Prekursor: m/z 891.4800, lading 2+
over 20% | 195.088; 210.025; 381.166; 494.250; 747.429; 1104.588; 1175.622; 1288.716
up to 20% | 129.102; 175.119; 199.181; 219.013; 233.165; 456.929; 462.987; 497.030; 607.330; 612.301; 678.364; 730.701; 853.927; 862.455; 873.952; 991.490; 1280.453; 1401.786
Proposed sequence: GHWIIALEDGTLVTTR 99%
Modifications: none
Formula: C80H128N22O24
Intensity explained: 77%
Cleavages seen: 9 of 15
Neutral mass: 1780.945 Da
Peaks accounted for: y1 at 175.119, y7 at 747.429, y8 at 862.455, y9 at 991.490, y10 at 1104.588, y11 at 1175.622, y12 at 1288.716, y13 at 1401.786, b2 at 195.088, b3 at 381.166, b4 at 494.250, b5 at 607.330, b6 at 678.364

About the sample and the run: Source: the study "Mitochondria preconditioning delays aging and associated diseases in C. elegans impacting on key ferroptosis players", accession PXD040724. Taxonomy: Caenorhabditis elegans. Digestion: trypsin. These spectra were measured on Q Exactive.